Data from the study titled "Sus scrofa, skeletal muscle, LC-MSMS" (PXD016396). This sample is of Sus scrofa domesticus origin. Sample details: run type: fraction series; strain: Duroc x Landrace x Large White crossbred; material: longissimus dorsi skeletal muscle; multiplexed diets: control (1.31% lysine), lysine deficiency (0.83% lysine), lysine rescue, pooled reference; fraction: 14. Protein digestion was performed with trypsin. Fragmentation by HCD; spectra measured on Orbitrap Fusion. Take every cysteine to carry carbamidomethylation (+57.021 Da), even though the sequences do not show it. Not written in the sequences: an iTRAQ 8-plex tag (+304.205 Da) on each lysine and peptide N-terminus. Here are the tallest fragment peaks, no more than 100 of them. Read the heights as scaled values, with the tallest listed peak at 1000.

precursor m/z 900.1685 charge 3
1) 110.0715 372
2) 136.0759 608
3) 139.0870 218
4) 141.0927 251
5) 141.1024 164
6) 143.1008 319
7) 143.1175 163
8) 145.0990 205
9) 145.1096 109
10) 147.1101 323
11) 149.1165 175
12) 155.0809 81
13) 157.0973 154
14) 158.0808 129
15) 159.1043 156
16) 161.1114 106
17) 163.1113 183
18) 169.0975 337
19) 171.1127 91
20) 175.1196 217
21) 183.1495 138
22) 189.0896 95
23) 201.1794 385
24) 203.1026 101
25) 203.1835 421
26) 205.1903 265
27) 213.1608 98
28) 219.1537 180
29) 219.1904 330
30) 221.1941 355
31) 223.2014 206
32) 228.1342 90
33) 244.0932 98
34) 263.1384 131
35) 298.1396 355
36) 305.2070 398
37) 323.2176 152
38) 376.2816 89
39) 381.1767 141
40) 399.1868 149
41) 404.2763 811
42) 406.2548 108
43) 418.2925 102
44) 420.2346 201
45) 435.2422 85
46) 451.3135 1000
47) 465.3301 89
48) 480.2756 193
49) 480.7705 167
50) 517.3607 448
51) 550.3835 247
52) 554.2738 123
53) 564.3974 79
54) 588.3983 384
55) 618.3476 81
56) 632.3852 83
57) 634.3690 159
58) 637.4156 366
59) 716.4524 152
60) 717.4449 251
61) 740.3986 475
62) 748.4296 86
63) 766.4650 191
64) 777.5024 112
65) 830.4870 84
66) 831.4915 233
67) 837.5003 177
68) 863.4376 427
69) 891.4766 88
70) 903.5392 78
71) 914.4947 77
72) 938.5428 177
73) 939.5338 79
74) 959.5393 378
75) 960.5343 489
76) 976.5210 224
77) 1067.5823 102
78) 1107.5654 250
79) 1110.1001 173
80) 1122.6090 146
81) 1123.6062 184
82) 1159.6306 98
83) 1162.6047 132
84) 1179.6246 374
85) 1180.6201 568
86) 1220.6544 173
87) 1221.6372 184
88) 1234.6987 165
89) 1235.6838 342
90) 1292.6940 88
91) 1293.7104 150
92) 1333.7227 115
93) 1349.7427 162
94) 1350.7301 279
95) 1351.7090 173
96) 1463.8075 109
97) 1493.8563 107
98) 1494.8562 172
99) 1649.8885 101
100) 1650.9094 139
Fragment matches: 451.3135 -> y1, 550.3835 -> y2, 637.4156 -> y3, 766.4650 -> y4, 837.5003 -> y5, 938.5428 -> y6, 1067.5823 -> y7, 1235.6838 -> y9, 618.3476 -> y9^2+, 404.2763 -> b1, 517.3607 -> b2, 588.3983 -> b3, 717.4449 -> b4, 831.4915 -> b5, 960.5343 -> b6, 1123.6062 -> b7, 1180.6201 -> b8, 1293.7104 -> b9, 1350.7301 -> b10, 1463.8075 -> b11, 1162.6047 -> b8-H2O, 376.2816 -> a1, 1349.7427 -> precursor^2+, 228.1342 -> GIG internal, 298.1396 -> PAE internal, 399.1868 -> PAET internal, 136.0759 -> immonium Y
Top candidate: VLAENEYGIGLPAETAESVK, fairly confident, 90%
PTMs: only the fixed ones
Formula: C106[13C]14H196N28[15N]2O39
Matched intensity: 38%
Bonds covered: 18 of 19
Observed mass: 2697.484 Da